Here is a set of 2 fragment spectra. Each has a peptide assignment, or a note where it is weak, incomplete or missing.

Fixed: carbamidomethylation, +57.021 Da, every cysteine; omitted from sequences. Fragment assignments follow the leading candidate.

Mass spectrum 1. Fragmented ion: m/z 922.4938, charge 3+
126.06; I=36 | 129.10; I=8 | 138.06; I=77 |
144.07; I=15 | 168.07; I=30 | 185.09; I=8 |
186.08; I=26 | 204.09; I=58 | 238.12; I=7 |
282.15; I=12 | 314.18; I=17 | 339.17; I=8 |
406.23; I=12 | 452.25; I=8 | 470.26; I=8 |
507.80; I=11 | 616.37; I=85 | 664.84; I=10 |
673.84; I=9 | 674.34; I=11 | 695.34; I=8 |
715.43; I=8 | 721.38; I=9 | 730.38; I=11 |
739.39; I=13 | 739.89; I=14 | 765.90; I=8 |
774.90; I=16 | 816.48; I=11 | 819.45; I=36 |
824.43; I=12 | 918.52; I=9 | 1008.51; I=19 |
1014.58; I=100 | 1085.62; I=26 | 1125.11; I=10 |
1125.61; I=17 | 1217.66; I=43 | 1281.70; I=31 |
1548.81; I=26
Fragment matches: no assignments
ID: unassigned
Measured neutral mass: 2764.460 Da

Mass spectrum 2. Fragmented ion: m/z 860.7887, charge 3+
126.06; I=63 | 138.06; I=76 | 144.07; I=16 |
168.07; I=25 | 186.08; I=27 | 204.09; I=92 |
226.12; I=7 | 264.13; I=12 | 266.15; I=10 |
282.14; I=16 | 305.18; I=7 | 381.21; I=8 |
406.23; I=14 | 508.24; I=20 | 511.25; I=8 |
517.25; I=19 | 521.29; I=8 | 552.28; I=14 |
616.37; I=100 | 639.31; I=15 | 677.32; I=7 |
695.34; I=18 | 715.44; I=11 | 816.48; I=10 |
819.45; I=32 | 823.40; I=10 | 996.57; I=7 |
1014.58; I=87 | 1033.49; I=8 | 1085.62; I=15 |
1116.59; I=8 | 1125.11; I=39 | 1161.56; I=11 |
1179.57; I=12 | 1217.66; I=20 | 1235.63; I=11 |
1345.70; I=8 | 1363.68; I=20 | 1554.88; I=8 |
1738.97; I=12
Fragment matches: no assignments
ID: no confident match
Measured neutral mass: 2579.344 Da

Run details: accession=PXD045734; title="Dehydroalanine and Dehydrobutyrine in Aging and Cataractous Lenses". This sample is of Homo sapiens origin. Sample conditions: material: lens fiber cells; extract: urea-insoluble fraction; lens region: cortex. The protease used was trypsin. The mass spectrometer used was Q Exactive, with HCD as the fragmentation method.